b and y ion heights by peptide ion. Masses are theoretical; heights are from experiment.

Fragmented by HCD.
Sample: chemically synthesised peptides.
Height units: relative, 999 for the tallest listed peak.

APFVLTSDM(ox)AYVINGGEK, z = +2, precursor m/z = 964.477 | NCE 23
415.234 999 b4
504.241 999 y5
528.318 999 b5
617.325 999 y6
716.394 999 y7
879.457 500 y8
1212.557 999 y11
1299.589 999 y12
1400.636 999 y13
1513.720 500 y14

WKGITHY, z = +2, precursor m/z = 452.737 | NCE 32
182.081 330 y1
315.182 60 b2
319.140 609 y2
359.698 100 y6 2+
420.188 370 y3
533.272 40 y4
586.335 30 b5
590.293 999 y5
718.388 400 y6
723.394 40 b6

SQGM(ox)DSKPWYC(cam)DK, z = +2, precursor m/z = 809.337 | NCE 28
147.113 140 y1
216.098 270 b2
262.140 160 y2
273.119 140 b3
420.155 80 b4
422.170 340 y3
535.182 140 b5
585.234 180 y4
622.214 120 b6
701.792 559 y11 2+
736.284 90 b12 2+
750.309 190 b7
765.821 70 y12 2+
868.366 999 y6
996.461 80 y7
1083.493 340 y8
1198.520 170 y9
1345.555 70 y10
1356.535 100 b11
1402.577 200 y11

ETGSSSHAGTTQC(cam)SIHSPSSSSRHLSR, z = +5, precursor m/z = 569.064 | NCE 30
175.119 79 y1
231.098 45 b2
446.560 303 y12 3+
557.292 539 y10 2+
566.609 471 y15 3+
600.808 674 y11 2+
609.296 225 y16 3+
642.978 314 y17 3+
669.337 999 y12 2+
695.668 629 y19 3+
719.347 427 y20 3+
725.879 157 y13 2+
765.033 90 y21 3+
769.395 303 y14 2+
849.410 247 y15 2+
913.440 56 y16 2+

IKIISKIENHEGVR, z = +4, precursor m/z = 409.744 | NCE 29
175.119 170 y1
242.186 140 b2
274.187 20 y2
299.159 110 y5 2+
318.498 40 y8 3+
331.209 370 y3
347.222 40 b9 3+
355.270 100 b3
356.180 100 y6 2+
361.196 40 y9 3+
390.207 50 y10 3+
420.702 160 y7 2+
427.902 160 y11 3+
460.251 360 y4
463.308 110 b8 2+
465.597 440 y12 3+
468.354 20 b4
477.244 390 y8 2+
508.295 679 y13 3+
520.329 689 b9 2+
541.291 230 y9 2+
555.386 30 b5
584.807 999 y10 2+
597.310 110 y5
641.349 629 y11 2+
683.481 30 b6
697.891 230 y12 2+
711.353 100 y6
840.396 180 y7
953.480 140 y8

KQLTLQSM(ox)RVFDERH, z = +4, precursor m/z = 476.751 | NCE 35
156.077 999 y1
156.593 30 y2 2+
221.114 250 y3 2+
236.150 40 b4 2+
257.161 90 b2
312.178 110 y2
369.178 40 y8 3+
370.245 200 b3
441.220 669 y3
471.293 460 b4
553.264 50 y8 2+
556.247 120 y4
584.377 190 b5
596.780 460 y9 2+
660.809 330 y10 2+
703.316 90 y5
717.351 50 y11 2+
802.384 60 y6

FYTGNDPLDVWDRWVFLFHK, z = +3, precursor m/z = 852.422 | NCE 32
147.113 90 y1
284.172 500 y2
311.139 519 b2
412.187 110 b3
431.240 290 y3
544.324 130 y4
566.824 40 y8 2+
624.338 10 y9 2+
691.393 170 y5
698.278 20 b6
717.378 70 y10 2+
766.912 180 y11 2+
790.461 50 y6
824.425 110 y12 2+
880.967 40 y13 2+
929.494 999 y14 2+
976.540 40 y7
987.007 160 y15 2+
1044.029 80 y16 2+
1072.539 270 y17 2+
1123.063 509 y18 2+
1132.641 100 y8
1204.595 30 y19 2+
1205.076 70 b19 2+
1247.668 10 y9
1433.748 40 y10
1532.816 30 y11

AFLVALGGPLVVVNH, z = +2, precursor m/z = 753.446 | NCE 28
156.077 90 y1
219.113 340 b2
270.120 150 y2
332.197 669 b3
369.188 190 y3
431.265 260 b4
468.257 250 y4
502.302 400 b5
502.798 30 y10 2+
538.317 30 y11 2+
567.325 60 y5
587.851 30 y12 2+
615.386 160 b6
672.408 70 b7
729.429 50 b8
777.462 240 y7
834.483 360 y8
891.505 999 y9
939.566 10 b10
1004.589 400 y10
1038.635 20 b11
1075.626 470 y11
1174.694 120 y12
1287.778 10 y13

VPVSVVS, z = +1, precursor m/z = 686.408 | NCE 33
197.128 715 b2
205.118 168 y2
296.197 347 b3
383.229 999 b4
482.297 820 b5
581.366 284 b6
587.340 168 y6

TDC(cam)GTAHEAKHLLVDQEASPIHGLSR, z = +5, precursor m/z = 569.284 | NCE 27
175.119 250 y1
217.082 613 b2
285.161 272 y5 2+
377.113 159 b3
390.230 818 y7 2+
432.257 500 y4
433.746 340 y8 2+
469.264 681 y9 2+
478.898 477 b13 3+
511.921 250 b14 3+
533.786 568 y10 2+
591.320 159 y16 3+
592.949 114 b16 3+
597.815 295 y11 2+
635.964 136 b17 3+
655.328 999 y12 2+
657.697 136 y18 3+
704.863 568 y13 2+
717.843 386 b13 2+
746.398 114 y20 3+
761.405 272 y14 2+
779.452 363 y7
824.891 340 b15 2+
866.484 204 y8
937.521 136 y9